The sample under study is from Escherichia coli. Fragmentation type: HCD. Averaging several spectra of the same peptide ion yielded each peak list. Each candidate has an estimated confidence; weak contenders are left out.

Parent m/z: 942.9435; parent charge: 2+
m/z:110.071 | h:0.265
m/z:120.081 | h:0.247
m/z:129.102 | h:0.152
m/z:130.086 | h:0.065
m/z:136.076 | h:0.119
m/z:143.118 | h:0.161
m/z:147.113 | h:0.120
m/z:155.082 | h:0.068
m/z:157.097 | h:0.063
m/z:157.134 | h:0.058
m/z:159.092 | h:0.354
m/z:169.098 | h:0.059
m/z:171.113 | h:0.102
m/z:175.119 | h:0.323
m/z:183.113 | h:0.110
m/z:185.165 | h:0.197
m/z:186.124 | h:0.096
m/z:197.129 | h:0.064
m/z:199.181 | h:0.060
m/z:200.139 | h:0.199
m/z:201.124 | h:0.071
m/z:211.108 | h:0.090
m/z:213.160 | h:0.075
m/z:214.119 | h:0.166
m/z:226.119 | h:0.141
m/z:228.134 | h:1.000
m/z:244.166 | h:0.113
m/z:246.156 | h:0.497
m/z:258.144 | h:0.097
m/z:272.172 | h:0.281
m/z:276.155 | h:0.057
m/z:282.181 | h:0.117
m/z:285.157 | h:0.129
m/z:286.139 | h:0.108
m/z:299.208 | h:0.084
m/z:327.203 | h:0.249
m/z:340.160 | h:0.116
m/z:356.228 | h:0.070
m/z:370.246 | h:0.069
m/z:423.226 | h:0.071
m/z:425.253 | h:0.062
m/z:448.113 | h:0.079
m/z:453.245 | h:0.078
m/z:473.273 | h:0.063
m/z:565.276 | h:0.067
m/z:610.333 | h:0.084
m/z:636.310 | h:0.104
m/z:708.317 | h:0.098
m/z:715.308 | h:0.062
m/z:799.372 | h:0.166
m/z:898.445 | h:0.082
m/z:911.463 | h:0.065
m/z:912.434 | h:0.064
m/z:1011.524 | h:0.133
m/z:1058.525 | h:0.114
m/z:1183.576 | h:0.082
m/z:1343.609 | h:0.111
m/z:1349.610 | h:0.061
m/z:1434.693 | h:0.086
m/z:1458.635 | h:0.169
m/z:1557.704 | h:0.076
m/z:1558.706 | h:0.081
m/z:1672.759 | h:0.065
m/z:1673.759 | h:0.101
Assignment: LN[Deamidated]VVDC[Carbamidomethyl]GDLVYAFGDAR
ID confidence: 99%
Competing matches: none close
Chemical formula: C82H125N21O28S
Intensity explained: 30%
Taxon: Escherichia coli
Interpreted peaks: immonium F = 120.081; immonium Y = 136.076; y1 = 175.119; a2 = 201.124; b2-H2O = 211.108; y2 = 246.156; internal GDL = 286.139; internal DC[Carbamidomethyl]GD = 448.113; y5 = 565.276; y6 = 636.310; y7 = 799.372; y8 = 898.445; y9 = 1011.524; y11 = 1183.576; y12 = 1343.609; y13 = 1458.635; y14 = 1557.704; y14+i = 1558.706